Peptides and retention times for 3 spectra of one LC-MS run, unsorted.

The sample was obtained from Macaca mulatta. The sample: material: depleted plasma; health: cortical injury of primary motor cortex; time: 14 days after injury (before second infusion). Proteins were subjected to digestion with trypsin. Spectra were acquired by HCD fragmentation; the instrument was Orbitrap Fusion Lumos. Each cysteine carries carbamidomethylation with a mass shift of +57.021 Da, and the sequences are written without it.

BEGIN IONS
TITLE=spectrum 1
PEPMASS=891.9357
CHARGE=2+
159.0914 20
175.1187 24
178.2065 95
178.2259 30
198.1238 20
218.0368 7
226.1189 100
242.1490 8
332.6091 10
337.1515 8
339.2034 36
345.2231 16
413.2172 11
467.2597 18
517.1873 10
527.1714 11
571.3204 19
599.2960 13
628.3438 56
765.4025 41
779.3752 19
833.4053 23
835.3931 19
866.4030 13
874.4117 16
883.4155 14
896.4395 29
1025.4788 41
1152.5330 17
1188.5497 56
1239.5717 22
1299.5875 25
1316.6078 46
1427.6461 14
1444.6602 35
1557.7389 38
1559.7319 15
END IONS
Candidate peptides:
  PQLQQYEMHGPEGLR - 0.99
Marked peaks: y1 = 175.1187; a2 = 198.1238; b2 = 226.1189; int QL = 242.1490; b3 = 339.2034; y3 = 345.2231; b4 = 467.2597; y5 = 571.3204; y6 = 628.3438; y7 = 765.4025; y13++ = 779.3752; precursor-NH3++ = 883.4155; y8 = 896.4395; y9 = 1025.4788; y10 = 1188.5497; y11-NH3 = 1299.5875; y11 = 1316.6078; y12-NH3 = 1427.6461; y12 = 1444.6602; y13 = 1557.7389
RT: 69.9 min

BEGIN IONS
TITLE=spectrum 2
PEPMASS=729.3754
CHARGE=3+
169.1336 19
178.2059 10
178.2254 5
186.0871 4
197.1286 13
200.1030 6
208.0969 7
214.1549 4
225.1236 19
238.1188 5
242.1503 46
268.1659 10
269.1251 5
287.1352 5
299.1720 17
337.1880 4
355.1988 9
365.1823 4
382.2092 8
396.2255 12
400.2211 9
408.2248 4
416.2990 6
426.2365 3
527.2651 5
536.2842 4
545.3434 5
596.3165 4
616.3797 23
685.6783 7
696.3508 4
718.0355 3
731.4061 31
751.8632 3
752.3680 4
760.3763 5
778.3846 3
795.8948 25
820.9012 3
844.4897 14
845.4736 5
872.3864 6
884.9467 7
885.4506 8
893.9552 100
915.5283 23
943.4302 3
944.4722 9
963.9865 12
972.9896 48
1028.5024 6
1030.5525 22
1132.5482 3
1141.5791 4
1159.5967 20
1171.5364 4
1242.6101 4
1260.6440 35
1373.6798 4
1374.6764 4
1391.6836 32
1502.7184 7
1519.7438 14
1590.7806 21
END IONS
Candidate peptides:
  LQGTPVAQMTEDAIDAERLK - 0.99
Marked peaks: int PV-CO = 169.1336; int QG = 186.0871; int PV = 197.1286; int AQ = 200.1030; a2 = 214.1549; b2-NH3 = 225.1236; b2 = 242.1503; int PVA = 268.1659; int QGT-H2O = 269.1251; int QGT = 287.1352; b3 = 299.1720; int GTPV = 355.1988; b4-H2O = 382.2092; int PVAQ = 396.2255; b4 = 400.2211; y3 = 416.2990; int PVAQM = 527.2651; y4 = 545.3434; y5 = 616.3797; y12++ = 696.3508; y6 = 731.4061; y13-NH3++ = 751.8632; y13-NH3++ iso1 = 752.3680; y13++ = 760.3763; y14++ = 795.8948; y7 = 844.4897; y16-H2O++ = 884.9467; y16-NH3++ = 885.4506; y16++ = 893.9552; y8 = 915.5283; y17++ = 944.4722; y18-H2O++ = 963.9865; y18++ = 972.9896; y19-NH3++ = 1028.5024; y9 = 1030.5525; y10-H2O = 1141.5791; y10 = 1159.5967; y11 = 1260.6440; y12-H2O = 1373.6798; y12-H2O iso1 = 1374.6764; y12 = 1391.6836; y13-NH3 = 1502.7184; y13 = 1519.7438; y14 = 1590.7806
RT: 130.4 min

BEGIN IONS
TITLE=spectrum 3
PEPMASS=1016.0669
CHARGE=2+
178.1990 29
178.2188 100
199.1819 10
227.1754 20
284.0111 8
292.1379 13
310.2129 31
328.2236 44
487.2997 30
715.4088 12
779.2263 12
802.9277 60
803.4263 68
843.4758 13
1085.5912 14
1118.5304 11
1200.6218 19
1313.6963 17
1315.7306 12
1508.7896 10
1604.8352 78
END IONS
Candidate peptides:
  ILTVPGHLDEIQLDIQAR - 0.99
Marked peaks: a2 = 199.1819; b2 = 227.1754; int PGH = 292.1379; b3-H2O = 310.2129; b3 = 328.2236; y4 = 487.2997; y6 = 715.4088; y14++ = 802.9277; y14++ iso1 = 803.4263; y7 = 843.4758; y9 = 1085.5912; y10 = 1200.6218; y11 = 1313.6963; y14 = 1604.8352
RT: 113.3 min